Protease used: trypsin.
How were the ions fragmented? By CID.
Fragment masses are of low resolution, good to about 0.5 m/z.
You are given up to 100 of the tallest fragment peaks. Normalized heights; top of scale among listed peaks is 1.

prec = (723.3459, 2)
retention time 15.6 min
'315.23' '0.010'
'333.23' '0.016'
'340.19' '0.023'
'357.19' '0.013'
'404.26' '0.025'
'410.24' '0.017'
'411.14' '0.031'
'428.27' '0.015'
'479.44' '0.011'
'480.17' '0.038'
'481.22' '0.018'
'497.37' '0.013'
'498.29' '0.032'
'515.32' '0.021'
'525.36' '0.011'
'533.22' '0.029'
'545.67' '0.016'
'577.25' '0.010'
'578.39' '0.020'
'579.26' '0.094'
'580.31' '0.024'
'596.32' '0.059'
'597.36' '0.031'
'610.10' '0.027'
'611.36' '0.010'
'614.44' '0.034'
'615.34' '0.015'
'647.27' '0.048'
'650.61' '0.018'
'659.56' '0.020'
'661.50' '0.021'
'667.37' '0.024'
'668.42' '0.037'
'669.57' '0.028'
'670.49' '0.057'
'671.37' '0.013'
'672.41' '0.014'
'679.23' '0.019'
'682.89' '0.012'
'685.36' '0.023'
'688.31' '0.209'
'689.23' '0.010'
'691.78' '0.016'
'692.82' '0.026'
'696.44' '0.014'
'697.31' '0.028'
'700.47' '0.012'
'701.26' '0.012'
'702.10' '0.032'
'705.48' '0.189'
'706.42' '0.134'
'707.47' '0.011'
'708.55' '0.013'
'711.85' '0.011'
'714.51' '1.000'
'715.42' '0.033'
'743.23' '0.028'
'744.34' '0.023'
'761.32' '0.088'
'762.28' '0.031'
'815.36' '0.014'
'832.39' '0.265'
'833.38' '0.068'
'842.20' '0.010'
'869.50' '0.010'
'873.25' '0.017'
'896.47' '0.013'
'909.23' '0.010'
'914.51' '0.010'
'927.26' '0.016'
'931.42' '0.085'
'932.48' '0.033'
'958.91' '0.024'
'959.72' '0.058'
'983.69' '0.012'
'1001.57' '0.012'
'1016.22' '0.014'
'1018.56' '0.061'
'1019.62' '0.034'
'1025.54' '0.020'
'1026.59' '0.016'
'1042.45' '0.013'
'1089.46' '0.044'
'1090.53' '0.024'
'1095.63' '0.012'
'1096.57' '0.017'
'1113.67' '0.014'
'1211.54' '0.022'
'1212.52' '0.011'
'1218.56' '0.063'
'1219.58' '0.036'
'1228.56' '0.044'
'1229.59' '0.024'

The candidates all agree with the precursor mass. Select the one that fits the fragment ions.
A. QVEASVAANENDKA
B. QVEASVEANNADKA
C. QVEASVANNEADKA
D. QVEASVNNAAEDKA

C

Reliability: 0.99
Peak assignments: 340.19 = b3-NH3+; 404.26 = y4+; 411.14 = b4-NH3+; 498.29 = b5-NH3+; 533.22 = y5+; 596.32 = b6-H2O+; 614.44 = b6+; 615.34 = b6+ iso1; 647.27 = y6+; 667.37 = b7-H2O+; 668.42 = b7-NH3+; 685.36 = b7+; 714.51 = parent-H2O++; 761.32 = y7+; 762.28 = y7+ iso1; 832.39 = y8+; 833.38 = y8+ iso1; 931.42 = y9+; 932.48 = y9+ iso1; 1018.56 = y10+; 1019.62 = y10+ iso1; 1089.46 = y11+; 1090.53 = y11+ iso1; 1211.54 = b12-NH3+; 1212.52 = b12-NH3+ iso1; 1218.56 = y12+; 1219.58 = y12+ iso1; 1228.56 = b12+; 1229.59 = b12+ iso1